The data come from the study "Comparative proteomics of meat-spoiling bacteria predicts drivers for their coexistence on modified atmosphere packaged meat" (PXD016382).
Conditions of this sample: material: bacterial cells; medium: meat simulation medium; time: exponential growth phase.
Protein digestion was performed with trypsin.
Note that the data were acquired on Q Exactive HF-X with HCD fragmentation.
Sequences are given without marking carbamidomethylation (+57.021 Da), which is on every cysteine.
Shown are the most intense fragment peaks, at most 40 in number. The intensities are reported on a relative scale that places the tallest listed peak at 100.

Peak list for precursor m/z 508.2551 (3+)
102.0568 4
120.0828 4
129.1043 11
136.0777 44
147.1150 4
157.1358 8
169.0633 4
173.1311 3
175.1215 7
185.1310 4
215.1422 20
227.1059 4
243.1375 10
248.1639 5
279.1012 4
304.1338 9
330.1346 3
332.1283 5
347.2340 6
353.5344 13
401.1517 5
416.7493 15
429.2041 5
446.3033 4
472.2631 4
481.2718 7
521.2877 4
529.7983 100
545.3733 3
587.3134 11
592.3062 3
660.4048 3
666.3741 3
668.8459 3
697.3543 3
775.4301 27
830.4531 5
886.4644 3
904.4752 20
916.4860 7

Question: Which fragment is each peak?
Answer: y_9++ = 529.7983 | Y immonium = 136.0777 | y_7++ = 416.7493 | y_10++ = 587.3134 | y_8++ = 481.2718 | y_1 = 175.1215 | b_3-H2O = 332.1283 | int(YD) = 279.1012 | y_9-NH3++ = 521.2877 | b_2-H2O = 169.0633 | a_1 = 102.0568 | int(PE) = 227.1059 | y_8-H2O++ = 472.2631 | y_12++ = 697.3543 | y_11++ = 668.8459

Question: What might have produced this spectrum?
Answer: EGYDPEYGARPIR 99%